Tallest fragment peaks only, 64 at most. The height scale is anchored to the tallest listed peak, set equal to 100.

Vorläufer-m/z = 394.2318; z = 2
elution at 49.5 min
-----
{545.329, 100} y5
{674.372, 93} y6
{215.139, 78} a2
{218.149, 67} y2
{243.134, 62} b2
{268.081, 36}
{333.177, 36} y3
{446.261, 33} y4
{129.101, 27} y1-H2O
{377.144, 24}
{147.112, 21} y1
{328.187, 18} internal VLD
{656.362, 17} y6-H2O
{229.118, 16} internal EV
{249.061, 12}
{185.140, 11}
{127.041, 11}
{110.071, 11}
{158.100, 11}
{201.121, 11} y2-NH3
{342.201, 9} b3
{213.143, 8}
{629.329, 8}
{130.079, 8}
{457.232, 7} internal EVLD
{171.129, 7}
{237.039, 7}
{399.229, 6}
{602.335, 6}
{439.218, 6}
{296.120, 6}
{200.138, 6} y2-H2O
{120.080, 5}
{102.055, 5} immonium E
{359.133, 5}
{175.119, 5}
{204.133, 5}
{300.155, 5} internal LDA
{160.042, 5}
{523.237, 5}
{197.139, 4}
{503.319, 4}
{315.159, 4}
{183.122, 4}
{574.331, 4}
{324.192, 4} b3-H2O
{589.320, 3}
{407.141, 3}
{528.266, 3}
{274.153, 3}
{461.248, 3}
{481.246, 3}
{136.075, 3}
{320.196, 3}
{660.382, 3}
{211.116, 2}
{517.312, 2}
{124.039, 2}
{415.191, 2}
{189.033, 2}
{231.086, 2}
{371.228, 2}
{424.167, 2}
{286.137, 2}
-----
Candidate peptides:
- IEVLDAK (almost certain)
Mods: none
Chemical formula: C35H62N8O12
Precursor error: +0.4 ppm
Intensity explained: 69%
Bond coverage: 6 of 6
Organism: Heligmosomoides polygyrus
Specificity: one end was not made by the enzyme
Residues whose order the peaks leave open: none

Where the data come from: Species of origin: Heligmosomoides polygyrus bakeri. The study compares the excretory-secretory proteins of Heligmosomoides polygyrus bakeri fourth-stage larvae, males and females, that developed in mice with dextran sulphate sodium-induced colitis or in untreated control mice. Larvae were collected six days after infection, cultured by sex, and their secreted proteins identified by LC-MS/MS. Sample details: material: excretory-secretory products; time: L4 stage (6 days post infection). Digestion enzyme: trypsin. The data come from LTQ Orbitrap Elite.